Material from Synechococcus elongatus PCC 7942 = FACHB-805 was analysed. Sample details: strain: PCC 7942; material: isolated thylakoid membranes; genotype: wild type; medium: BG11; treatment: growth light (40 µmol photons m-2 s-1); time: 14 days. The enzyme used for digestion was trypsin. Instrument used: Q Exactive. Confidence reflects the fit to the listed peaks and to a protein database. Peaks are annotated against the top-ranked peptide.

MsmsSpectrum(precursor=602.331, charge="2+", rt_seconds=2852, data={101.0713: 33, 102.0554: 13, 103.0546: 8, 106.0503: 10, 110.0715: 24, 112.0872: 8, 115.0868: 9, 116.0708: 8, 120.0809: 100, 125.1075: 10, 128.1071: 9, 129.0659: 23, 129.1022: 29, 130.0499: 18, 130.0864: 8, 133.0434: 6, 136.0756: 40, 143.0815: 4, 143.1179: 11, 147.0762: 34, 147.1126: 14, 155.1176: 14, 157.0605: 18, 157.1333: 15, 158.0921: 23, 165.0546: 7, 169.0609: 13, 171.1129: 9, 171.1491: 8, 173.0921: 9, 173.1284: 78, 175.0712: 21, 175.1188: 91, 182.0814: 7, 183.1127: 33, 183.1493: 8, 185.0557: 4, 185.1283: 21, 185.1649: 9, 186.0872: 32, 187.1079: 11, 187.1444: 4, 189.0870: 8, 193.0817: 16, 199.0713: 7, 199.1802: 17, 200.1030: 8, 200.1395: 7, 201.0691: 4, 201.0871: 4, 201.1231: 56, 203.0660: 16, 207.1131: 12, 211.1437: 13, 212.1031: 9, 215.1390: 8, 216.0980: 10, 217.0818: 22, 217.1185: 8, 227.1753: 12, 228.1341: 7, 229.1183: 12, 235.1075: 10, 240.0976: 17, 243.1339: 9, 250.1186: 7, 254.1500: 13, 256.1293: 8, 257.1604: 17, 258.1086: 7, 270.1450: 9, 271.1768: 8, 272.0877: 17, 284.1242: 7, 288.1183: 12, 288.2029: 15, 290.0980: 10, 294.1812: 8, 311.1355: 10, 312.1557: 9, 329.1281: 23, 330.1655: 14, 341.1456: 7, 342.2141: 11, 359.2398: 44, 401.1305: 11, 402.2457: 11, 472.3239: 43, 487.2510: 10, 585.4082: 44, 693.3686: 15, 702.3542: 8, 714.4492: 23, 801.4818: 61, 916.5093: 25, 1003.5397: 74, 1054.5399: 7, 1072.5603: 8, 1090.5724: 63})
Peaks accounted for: 175.1188 [y1], 288.2029 [y2], 359.2398 [y3], 472.3239 [y4], 585.4082 [y5], 714.4492 [y6], 801.4818 [y7], 916.5093 [y8], 1003.5397 [y9], 1090.5724 [y10], 201.1231 [b2], 158.0921 [y1-17], 271.1768 [y2-17], 342.2141 [y3-17], 1072.5603 [y10-18], 183.1127 [b2-18], 270.1450 [b3-18], 173.1284 [a2], 272.0877 [internal SSD-18], 290.0980 [internal SSD], 312.1557 [internal SEL-18], 330.1655 [internal SEL], 102.0554 [immonium E], 112.0872 [immonium R-17]
Call: LSSDSELIALR (99%)
Elemental formula: C51H90N14O19
Intensity explained: 43%
Cleavages seen: 10 of 10
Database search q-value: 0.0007
Protein: Permease YjgP/YjgQ (Synpcc7942_0512, Q31QX5)
Position in protein: 107-117
Protein's organism: Synechococcus elongatus
Neutral mass: 1202.647 Da
Stretches of unproven order: none